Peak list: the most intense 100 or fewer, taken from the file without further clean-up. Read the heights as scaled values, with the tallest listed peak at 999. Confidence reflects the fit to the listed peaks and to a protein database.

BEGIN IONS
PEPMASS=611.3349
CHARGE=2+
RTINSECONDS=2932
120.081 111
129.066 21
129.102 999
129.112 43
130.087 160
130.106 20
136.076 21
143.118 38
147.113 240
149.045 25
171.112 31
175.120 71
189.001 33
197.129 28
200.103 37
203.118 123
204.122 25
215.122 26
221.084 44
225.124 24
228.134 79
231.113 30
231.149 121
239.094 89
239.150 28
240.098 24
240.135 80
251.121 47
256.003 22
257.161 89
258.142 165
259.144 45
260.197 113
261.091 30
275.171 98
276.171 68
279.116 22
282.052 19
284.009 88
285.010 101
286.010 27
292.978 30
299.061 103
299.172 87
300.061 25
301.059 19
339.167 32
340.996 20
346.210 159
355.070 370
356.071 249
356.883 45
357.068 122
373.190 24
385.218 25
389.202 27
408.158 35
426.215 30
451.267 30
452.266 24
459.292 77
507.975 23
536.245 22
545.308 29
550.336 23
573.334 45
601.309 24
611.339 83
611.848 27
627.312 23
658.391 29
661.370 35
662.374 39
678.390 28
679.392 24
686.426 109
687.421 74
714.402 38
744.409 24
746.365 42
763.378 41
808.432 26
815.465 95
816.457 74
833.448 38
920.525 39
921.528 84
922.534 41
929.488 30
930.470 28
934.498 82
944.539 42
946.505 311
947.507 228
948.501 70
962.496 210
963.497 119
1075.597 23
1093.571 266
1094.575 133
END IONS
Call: KFMELNLAQK
Conf.: almost certain, 99%
Modifications: none
Elemental formula: C55H92N14O15S
Mass error: -2.8 ppm
Intensity explained: 49%
Bond coverage: 9 of 9
Species: Homo sapiens
Observed mass: 1220.655 Da
Order taken from the database: none
Peaks accounted for:
  129.10 y1-H2O
  946.51 y8
  1093.57 y9
  147.11 y1
  947.51 y8 13C
  258.14 y2-NH3
  130.09 y1-NH3
  346.21 y3
  1094.58 y9 13C
  120.08 F immonium
  686.43 y6
  275.17 y2
  815.47 y7
  257.16 y2-H2O
  299.17 int. NLA
  611.34 precursor++
  459.29 y4
  276.17 b2
  259.14 y2-NH3 13C
  573.33 y5
  746.37 b6-NH3
  763.38 b6
  408.16 int. FME
  929.49 b8-H2O
  930.47 b8-NH3
  389.20 b3-H2O
  373.19 b6-H2O++
  536.25 b4
  130.11 y1-H2O 13C

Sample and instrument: The sample is from Homo sapiens. For these spectra the fragmentation method was HCD.